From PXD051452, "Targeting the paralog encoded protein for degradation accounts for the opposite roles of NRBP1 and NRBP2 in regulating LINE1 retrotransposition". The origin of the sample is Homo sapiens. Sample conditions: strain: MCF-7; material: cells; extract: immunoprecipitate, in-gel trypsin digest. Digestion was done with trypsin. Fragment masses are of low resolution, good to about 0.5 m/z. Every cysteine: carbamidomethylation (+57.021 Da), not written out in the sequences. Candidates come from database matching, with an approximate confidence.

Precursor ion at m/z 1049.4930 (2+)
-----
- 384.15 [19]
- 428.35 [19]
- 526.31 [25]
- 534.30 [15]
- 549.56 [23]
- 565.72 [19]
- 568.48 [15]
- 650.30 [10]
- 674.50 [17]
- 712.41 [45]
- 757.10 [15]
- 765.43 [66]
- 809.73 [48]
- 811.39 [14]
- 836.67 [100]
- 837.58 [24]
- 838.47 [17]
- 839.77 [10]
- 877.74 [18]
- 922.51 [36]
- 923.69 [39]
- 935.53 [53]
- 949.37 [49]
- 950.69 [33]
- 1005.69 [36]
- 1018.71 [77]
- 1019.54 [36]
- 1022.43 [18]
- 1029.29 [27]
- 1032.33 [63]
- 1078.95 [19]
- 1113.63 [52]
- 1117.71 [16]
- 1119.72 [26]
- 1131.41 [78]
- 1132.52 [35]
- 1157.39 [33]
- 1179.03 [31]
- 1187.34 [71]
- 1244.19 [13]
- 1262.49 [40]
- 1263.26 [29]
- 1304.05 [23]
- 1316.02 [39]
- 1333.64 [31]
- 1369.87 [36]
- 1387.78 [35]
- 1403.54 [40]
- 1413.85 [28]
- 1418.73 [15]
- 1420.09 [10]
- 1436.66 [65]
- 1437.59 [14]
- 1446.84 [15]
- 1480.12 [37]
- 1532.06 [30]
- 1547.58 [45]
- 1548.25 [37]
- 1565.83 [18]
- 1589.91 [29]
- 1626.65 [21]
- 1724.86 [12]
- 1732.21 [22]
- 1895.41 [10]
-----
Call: (ac)-FSWAQGTDTILADEM(ox)GLGK
Posterior probability: 35%
Other contenders: something unlisted [65%]
Explained peaks: [(650.30, "y6"), (765.43, "y7"), (836.67, "y8"), (949.37, "y9"), (1436.66, "y14"), (534.30, "b4"), (935.53, "b8"), (1262.49, "b11"), (1333.64, "b12"), (1724.86, "b15"), (1418.73, "y14-H2O"), (837.58, "y8 iso1"), (1437.59, "y14 iso1")]